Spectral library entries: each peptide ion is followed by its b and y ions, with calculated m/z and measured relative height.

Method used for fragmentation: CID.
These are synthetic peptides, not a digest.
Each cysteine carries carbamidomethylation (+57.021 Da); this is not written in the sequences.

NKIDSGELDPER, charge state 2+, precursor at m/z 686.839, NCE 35
243.145 9 b2+
304.162 2 y2+
356.229 20 b3+
401.214 100 y3+
471.256 12 b4+
516.241 9 y4+
558.288 5 b5+
615.310 3 b6+
629.325 18 y5+
744.352 7 b7+
758.368 4 y6+
815.389 15 y7+
857.436 8 b8+
902.421 31 y8+
972.463 81 b9+
1017.448 69 y9+
1130.532 51 y10+
1198.559 5 b11+

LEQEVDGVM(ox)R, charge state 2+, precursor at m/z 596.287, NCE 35
175.119 2 y1+
243.134 22 b2+
322.154 22 y2+
346.673 4 y6++
371.193 19 b3+
421.223 6 y3+
475.224 100 y8++
478.244 94 y4+
500.235 27 b4+
539.745 8 y9++
599.304 2 b5+
692.340 62 y6+
714.330 29 b6+
771.352 4 b7+
821.382 57 y7+
870.420 11 b8+
949.441 55 y8+
1017.456 8 b9+
1078.483 2 y9+

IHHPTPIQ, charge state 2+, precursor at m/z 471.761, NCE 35
147.076 31 y1+
251.150 14 b2+
260.160 4 y2+
342.185 3 b6++
357.213 85 y3+
388.209 47 b3+
398.727 25 b7++
415.219 13 y7++
458.261 4 y4+
555.314 25 y5+
586.310 72 b5+
683.362 3 b6+
692.373 13 y6+
796.446 100 b7+
829.432 2 y7+

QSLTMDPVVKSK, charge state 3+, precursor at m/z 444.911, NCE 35
216.098 2 b2+
280.692 1 y5++
329.182 100 b3+
362.240 2 y3+
430.230 1 b4+
452.252 10 y8++
461.308 12 y4+
502.776 16 y9++
559.318 10 y10++
560.377 5 y5+
561.270 3 b5+
593.810 2 b11++
602.834 3 y11++
657.429 8 y6+
676.297 8 b6+

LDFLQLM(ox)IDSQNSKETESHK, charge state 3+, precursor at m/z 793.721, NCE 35
229.118 2 b2+
284.172 1 y2+
371.204 4 y3+
376.187 21 b3+
473.235 3 y8++
489.271 10 b4+
500.246 2 y4+
530.257 6 y9++
594.286 4 y10++
601.294 4 y5+
617.329 16 b5+
637.802 22 y11++
695.316 23 y12++
730.337 19 y6+
751.858 31 y13++
825.414 53 b14++
877.449 7 b7+
881.917 99 y15++
945.947 100 y16++
990.533 6 b8+
1002.489 46 y17++
1004.980 4 b17++
1048.496 1 b18++
1076.023 30 y18++
1105.560 6 b9+
1117.026 3 b19++
1133.536 13 y19++
1192.592 1 b10+
1320.650 2 b11+

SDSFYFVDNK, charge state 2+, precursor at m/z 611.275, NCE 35
203.066 12 b2+
261.156 20 y2+
290.098 10 b3+
376.183 50 y3+
437.167 11 b4+
466.729 2 y7++
475.251 39 y4+
510.245 14 y8++
567.759 2 y9++
600.230 30 b5+
622.320 85 y5+
747.298 24 b6+
785.383 100 y6+
846.367 36 b7+
932.451 24 y7+
961.394 18 b8+
1019.483 50 y8+
1075.437 4 b9+

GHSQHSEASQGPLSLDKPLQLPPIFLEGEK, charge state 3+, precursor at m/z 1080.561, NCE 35
333.177 3 y3+
410.178 1 b4+
462.219 3 y4+
515.284 2 y9++
525.223 2 b10++
547.237 7 b5+
553.734 1 b11++
575.304 3 y5+
634.269 4 b6+
635.856 2 y11++
658.803 12 b13++
692.398 2 y12++
702.319 4 b14++
722.372 8 y6+
740.924 4 y13++
758.861 7 b15++
763.312 5 b7+
804.972 44 y14++
816.374 16 b16++
834.349 13 b8+
835.456 6 y7+
862.485 4 y15++
880.422 16 b17++
919.027 9 y16++
921.381 9 b9+
928.948 3 b18++
932.509 8 y8+
962.543 11 y17++
985.490 11 b19++
1019.085 7 y18++
1029.562 100 y9+
1049.439 44 b10+
1067.612 5 y19++
1096.122 6 y20++
1106.461 48 b11+
1142.646 23 y10+
1154.588 6 b22++
1160.152 3 y21++
1203.114 5 b23++
1203.514 14 b12+
1239.186 15 y23++
1259.656 13 b24++
1270.704 9 y11+
1303.707 7 y24++
1316.598 14 b13+
1333.190 4 b25++
1347.224 11 y25++
1383.788 3 y12+
1389.732 5 b26++
1403.630 6 b14+
1415.753 21 y26++
1454.254 13 b27++
1479.782 4 y27++
1480.841 54 y13+
1482.764 14 b28++
1516.714 6 b15+
1523.298 11 y28++
1547.286 7 b29++
1591.828 2 y29++
1608.936 4 y14+
1631.741 16 b16+
1723.963 4 y15+
1759.836 3 b17+